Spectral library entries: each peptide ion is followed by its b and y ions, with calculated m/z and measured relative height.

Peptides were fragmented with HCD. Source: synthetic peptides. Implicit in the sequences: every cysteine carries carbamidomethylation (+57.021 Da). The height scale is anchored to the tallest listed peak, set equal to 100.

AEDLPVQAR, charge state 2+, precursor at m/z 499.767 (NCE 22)
175.119 ... 0.95 = y1+ | 201.087 ... 23.57 = b2+ | 246.156 ... 2.19 = y2+ | 285.672 ... 6.95 = y5++ | 316.114 ... 47.22 = b3+
342.214 ... 2.39 = y6++ | 374.215 ... 2.54 = y3+ | 399.727 ... 0.99 = y7++ | 429.198 ... 18.65 = b4+ | 464.248 ... 1.60 = y8++
473.283 ... 2.62 = y4+ | 526.251 ... 0.97 = b5+ | 570.336 ... 100.00 = y5+ | 625.319 ... 0.67 = b6+ | 683.420 ... 8.52 = y6+
753.378 ... 0.49 = b7+ | 798.447 ... 34.13 = y7+ | 824.415 ... 0.26 = b8+ | 927.489 ... 0.36 = y8+

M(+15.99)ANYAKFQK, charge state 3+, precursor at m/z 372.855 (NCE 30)
147.113 ... 44.70 = y1+ | 211.624 ... 8.95 = y3++ | 219.080 ... 9.22 = b2+ | 275.171 ... 18.12 = y2+ | 275.671 ... 20.01 = y4++
311.190 ... 42.46 = y5++ | 333.123 ... 4.86 = b3+ | 392.721 ... 22.83 = y6++ | 422.240 ... 100.00 = y3+ | 449.743 ... 13.32 = y7++
485.261 ... 12.38 = y8++ | 496.186 ... 4.14 = b4+ | 550.335 ... 36.99 = y4+ | 621.372 ... 32.76 = y5+ | 695.318 ... 1.04 = b6+
784.435 ... 17.80 = y6+

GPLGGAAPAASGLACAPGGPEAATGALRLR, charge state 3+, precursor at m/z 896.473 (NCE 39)
155.081 ... 100.00 = b2+ | 175.119 ... 33.74 = y1+ | 268.166 ... 19.19 = b3+ | 288.203 ... 9.06 = y2+ | 325.187 ... 29.05 = b4+
343.227 ... 1.36 = y6++ | 382.208 ... 21.33 = b5+ | 393.751 ... 0.57 = y7++ | 429.269 ... 0.85 = y8++ | 444.304 ... 2.16 = y3+
453.246 ... 15.09 = b6+ | 464.788 ... 3.65 = y9++ | 524.283 ... 7.33 = b7+ | 557.388 ... 1.16 = y4+ | 577.836 ... 2.87 = y11++
606.346 ... 2.66 = y12++ | 621.336 ... 1.69 = b8+ | 628.425 ... 1.45 = y5+ | 634.857 ... 1.86 = y13++ | 683.383 ... 19.71 = y14++
685.447 ... 3.03 = y6+ | 692.373 ... 1.12 = b9+ | 718.902 ... 6.06 = y15++ | 786.494 ... 2.26 = y7+ | 798.917 ... 5.77 = y16++
834.436 ... 5.84 = y17++ | 850.442 ... 0.62 = b11+ | 857.532 ... 2.23 = y8+ | 890.978 ... 2.83 = y18++ | 907.463 ... 0.95 = b12+
919.489 ... 7.39 = y19++ | 928.569 ... 8.72 = y9+ | 963.005 ... 7.82 = y20++ | 998.523 ... 8.84 = y21++ | 1034.042 ... 5.88 = y22++
1082.568 ... 54.30 = y23++ | 1118.087 ... 13.96 = y24++ | 1153.605 ... 4.50 = y25++ | 1182.116 ... 7.58 = y26++ | 1210.627 ... 20.72 = y27++
1267.169 ... 6.61 = y28++ | 1365.760 ... 11.26 = y14+ | 1436.797 ... 2.66 = y15+ | 1596.828 ... 1.31 = y16+ | 1667.865 ... 0.94 = y17+

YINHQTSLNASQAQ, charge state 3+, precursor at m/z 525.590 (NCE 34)
147.076 ... 100.00 = y1+ | 218.114 ... 19.43 = y2+ | 277.155 ... 3.65 = b2+ | 346.172 ... 2.61 = y3+ | 528.257 ... 5.15 = b4+
536.265 ... 6.06 = b9++ | 571.783 ... 9.31 = b10++ | 656.315 ... 10.32 = b5+ | 757.363 ... 7.14 = b6+ | 844.395 ... 8.61 = b7+
957.479 ... 6.34 = b8+

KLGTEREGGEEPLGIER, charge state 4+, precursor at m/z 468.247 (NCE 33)
175.119 ... 15.80 = y1+ | 209.126 ... 1.50 = y3++ | 237.637 ... 0.91 = y4++ | 242.186 ... 3.63 = b2+ | 294.179 ... 0.31 = y5++
299.208 ... 0.55 = b3+ | 304.162 ... 13.16 = y2+ | 342.706 ... 12.01 = y6++ | 343.203 ... 2.70 = b6++ | 407.725 ... 0.85 = b7++
417.246 ... 7.27 = y3+ | 428.546 ... 0.30 = b12+++ | 436.235 ... 1.14 = b8++ | 464.746 ... 8.93 = b9++ | 474.267 ... 100.00 = y4+
500.259 ... 0.48 = y9++ | 528.770 ... 0.56 = y10++ | 529.267 ... 41.70 = b10++ | 581.295 ... 0.48 = y16+++ | 587.351 ... 15.94 = y5+
593.789 ... 96.73 = b11++ | 642.315 ... 12.99 = b12++ | 684.404 ... 5.75 = y6+ | 685.399 ... 1.23 = b6+ | 698.857 ... 0.44 = b13++
727.368 ... 0.84 = b14++ | 814.897 ... 0.41 = y15++ | 928.485 ... 0.26 = b9+ | 1057.527 ... 1.17 = b10+ | 1186.570 ... 0.27 = b11+

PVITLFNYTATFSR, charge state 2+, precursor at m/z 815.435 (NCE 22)
175.119 ... 30.79 = y1+ | 197.128 ... 62.55 = b2+ | 310.213 ... 66.16 = b3+ | 409.219 ... 9.14 = y3+ | 411.260 ... 39.92 = b4+
510.267 ... 17.32 = y4+ | 524.344 ... 43.04 = b5+ | 581.304 ... 16.27 = y5+ | 671.413 ... 13.17 = b6+ | 682.352 ... 36.91 = y6+
717.375 ... 21.28 = y12++ | 785.456 ... 12.32 = b7+ | 845.415 ... 28.69 = y7+ | 948.519 ... 11.99 = b8+ | 959.458 ... 59.86 = y8+
1106.526 ... 100.00 = y9+ | 1219.611 ... 23.69 = y10+ | 1320.658 ... 44.14 = y11+ | 1433.742 ... 15.45 = y12+

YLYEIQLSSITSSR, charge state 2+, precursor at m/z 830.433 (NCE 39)
175.119 ... 31.91 = y1+ | 262.151 ... 7.99 = y2+ | 277.155 ... 100.00 = b2+ | 349.183 ... 14.38 = y3+ | 440.218 ... 21.57 = b3+
450.231 ... 28.03 = y4+ | 563.315 ... 11.69 = y5+ | 569.261 ... 13.53 = b4+ | 650.347 ... 29.83 = y6+ | 737.379 ... 71.14 = y7+
850.463 ... 54.54 = y8+ | 978.521 ... 74.37 = y9+ | 1091.605 ... 47.80 = y10+ | 1220.648 ... 28.20 = y11+ | 1383.711 ... 26.27 = y12+
1496.796 ... 1.60 = y13+

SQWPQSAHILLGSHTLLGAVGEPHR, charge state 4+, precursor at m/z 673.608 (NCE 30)
175.119 ... 11.85 = y1+ | 205.119 ... 1.61 = y3++ | 216.098 ... 100.00 = b2+ | 402.177 ... 12.28 = b3+ | 409.231 ... 29.42 = y3+
468.257 ... 2.06 = y9++ | 538.273 ... 3.55 = y4+ | 595.295 ... 42.60 = y5+ | 643.852 ... 3.16 = y12++ | 694.363 ... 17.79 = y6+
715.879 ... 7.23 = y14++ | 731.734 ... 2.34 = y21+++ | 764.085 ... 86.38 = y22+++ | 765.400 ... 13.18 = y7+ | 772.421 ... 8.19 = y15++
822.418 ... 72.66 = b15++ | 822.422 ... 72.66 = y8+ | 826.112 ... 38.55 = y23+++ | 828.963 ... 12.96 = y16++ | 885.505 ... 3.36 = y17++
935.502 ... 38.67 = b17++ | 935.506 ... 38.67 = y9+ | 954.034 ... 8.94 = y18++ | 999.531 ... 2.64 = b19++ | 1033.069 ... 11.61 = y20++
1048.590 ... 17.02 = y10+ | 1149.637 ... 12.46 = y11+